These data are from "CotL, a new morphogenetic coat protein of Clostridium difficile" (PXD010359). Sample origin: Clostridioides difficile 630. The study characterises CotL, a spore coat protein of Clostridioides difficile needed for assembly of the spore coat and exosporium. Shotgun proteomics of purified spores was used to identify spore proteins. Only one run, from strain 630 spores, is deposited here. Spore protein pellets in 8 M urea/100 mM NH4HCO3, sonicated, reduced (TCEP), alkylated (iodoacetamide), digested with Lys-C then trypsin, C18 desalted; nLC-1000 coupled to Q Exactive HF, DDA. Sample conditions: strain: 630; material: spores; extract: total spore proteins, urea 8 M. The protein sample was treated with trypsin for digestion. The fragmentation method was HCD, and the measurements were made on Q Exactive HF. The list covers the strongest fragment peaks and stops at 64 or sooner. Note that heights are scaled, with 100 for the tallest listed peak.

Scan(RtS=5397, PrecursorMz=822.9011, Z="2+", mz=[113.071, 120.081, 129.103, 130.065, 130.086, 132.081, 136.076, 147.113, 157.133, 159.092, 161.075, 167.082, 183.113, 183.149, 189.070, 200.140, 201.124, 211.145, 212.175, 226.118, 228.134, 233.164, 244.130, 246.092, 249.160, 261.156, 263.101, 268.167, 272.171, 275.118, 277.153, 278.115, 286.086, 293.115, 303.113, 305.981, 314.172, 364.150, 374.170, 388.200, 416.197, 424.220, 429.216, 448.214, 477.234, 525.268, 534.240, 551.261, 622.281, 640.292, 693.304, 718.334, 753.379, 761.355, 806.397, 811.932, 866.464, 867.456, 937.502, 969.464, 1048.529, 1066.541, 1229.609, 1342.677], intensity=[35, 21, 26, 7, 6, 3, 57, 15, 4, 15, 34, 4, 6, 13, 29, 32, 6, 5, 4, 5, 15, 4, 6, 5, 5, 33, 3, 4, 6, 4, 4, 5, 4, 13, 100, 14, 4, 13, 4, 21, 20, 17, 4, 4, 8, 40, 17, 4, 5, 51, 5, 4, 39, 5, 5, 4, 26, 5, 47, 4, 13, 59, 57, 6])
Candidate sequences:
  GMNLYEALIDTYNK	low, 50%
  GMNLYEALLDTYNK	low, 50%
Fragment assignments (first sequence): 129.103 -> y1-18; 130.086 -> y1-17; 136.076 -> Imm-Y; 147.113 -> y1; 161.075 -> a2; 189.070 -> b2; 200.140 -> NL-28 internal; 228.134 -> NL internal; 244.130 -> y2-17; 246.092 -> MN internal; 249.160 -> LY-28 internal; 261.156 -> y2; 275.118 -> a3; 277.153 -> LY internal; 278.115 -> YN internal; 286.086 -> b3-17; 293.115 -> YE internal; 303.113 -> b3; 314.172 -> EAL internal; 364.150 -> YEA internal; 388.200 -> a4; 416.197 -> b4; 424.220 -> y3; 477.234 -> LYEA internal; 525.268 -> y4; 622.281 -> y5-18; 640.292 -> y5; 753.379 -> y6; 866.464 -> y7; 937.502 -> y8; 1048.529 -> y9-18; 1066.541 -> y9; 1229.609 -> y10